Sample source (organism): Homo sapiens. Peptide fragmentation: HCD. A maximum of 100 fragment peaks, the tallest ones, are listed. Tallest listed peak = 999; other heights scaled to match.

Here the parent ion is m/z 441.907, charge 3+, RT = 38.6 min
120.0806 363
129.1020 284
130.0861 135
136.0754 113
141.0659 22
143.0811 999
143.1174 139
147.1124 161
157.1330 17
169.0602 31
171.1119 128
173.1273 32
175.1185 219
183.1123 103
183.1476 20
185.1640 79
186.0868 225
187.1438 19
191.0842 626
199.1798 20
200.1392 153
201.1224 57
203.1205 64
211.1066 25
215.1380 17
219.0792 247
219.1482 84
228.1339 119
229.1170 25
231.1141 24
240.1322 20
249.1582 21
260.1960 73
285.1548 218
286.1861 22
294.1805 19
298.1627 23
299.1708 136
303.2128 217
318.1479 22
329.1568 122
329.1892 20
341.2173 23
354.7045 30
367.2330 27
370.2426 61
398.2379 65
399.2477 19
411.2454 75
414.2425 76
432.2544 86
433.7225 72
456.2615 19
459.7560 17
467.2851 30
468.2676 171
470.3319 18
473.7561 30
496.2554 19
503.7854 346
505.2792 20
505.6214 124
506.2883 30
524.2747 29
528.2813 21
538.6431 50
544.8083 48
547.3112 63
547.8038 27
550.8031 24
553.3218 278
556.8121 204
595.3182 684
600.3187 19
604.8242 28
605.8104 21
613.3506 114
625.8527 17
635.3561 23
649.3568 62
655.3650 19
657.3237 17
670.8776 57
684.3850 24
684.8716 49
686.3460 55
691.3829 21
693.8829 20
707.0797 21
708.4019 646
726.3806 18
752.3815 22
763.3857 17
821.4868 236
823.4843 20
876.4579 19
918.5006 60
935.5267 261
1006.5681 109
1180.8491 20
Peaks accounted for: y_1 +R (175.1185); y_2 +K (303.2128); y_3 +E (432.2544); y_4 +Y (595.3182); y_4^2 (298.1627); y_5 +L (708.4019); y_5^2 (354.7045); y_6 +L (821.4868); y_6^2 (411.2454); y_7 +N (935.5267); y_7^2 (468.2676); y_8 +A (1006.5681); y_8^2 (503.7854); y_9^2 +V (553.3218); b_2 +SM (219.0792); b_3 +V (318.1479); y_2-17 (286.1861); y_3-18 (414.2425); y_7-17 (918.5006); y_7-17^2 (459.7560); y_9-17^2 (544.8083); a_2 (191.0842); int(VA-28) (143.1174); int(VA) (171.1119); int(AN) (186.0868); int(NL-28) (200.1392); int(MV-28) (203.1205); int(NL) (228.1339); int(MV) (231.1141); int(VAN) (285.1548); int(ANL) (299.1708); int(NLL) (341.2173); int(VANL) (398.2379); immonium Y (136.0754)
Rank 1: SMVANLLYEKR
Assignment confidence: 99%
Chemical formula: C58H98N16O17S
Theoretical neutral mass: 1322.7017 Da
From protein: Proteasome subunit beta type-3 (PSMB3, P49720)
Residues: 89-99
Measured neutral mass: 1322.699 Da
Order not shown by the fragments: S1-M2